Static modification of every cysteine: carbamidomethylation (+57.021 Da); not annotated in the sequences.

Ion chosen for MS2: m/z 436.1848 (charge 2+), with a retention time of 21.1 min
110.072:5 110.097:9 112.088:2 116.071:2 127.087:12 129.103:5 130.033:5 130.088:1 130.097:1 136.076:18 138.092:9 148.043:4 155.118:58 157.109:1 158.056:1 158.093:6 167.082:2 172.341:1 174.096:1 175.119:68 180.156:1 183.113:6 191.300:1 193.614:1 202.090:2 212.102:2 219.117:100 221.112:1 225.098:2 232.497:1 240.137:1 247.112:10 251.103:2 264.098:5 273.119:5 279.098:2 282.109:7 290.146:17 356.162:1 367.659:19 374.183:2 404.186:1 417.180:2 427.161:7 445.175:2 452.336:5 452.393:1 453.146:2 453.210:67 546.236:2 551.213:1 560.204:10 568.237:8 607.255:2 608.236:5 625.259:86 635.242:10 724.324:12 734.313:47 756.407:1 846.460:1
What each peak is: [(175.119, "y1 +R"), (290.146, "y2 +D"), (453.210, "y3 +Y"), (568.237, "y4 +D"), (625.259, "y5 +G"), (724.324, "y6 +V"), (247.112, "b2 +M[Oxidation]V"), (157.109, "y1-H2O"), (158.093, "y1-NH3"), (273.119, "y2-NH3"), (551.213, "y4-NH3"), (608.236, "y5-NH3"), (183.113, "b2-CH4SO"), (240.137, "b3-CH4SO"), (219.117, "a2"), (404.186, "parent-CH4SO++"), (251.103, "int. DY-CO"), (279.098, "int. DY"), (112.088, "R-NH3 immonium"), (136.076, "Y immonium")]
Putative peptide: M[Oxidation]VGDYDR - high, 99%
Modified residues: oxidation on M1; Molecular formula: C35H54N10O14S; Bonds covered: 6 of 6; Source protein: Occludin (OCLN, Q16625); Residues: 513-519

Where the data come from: Sample source (organism): Homo sapiens. The proteins were cleaved with trypsin. Fragmentation technique: HCD.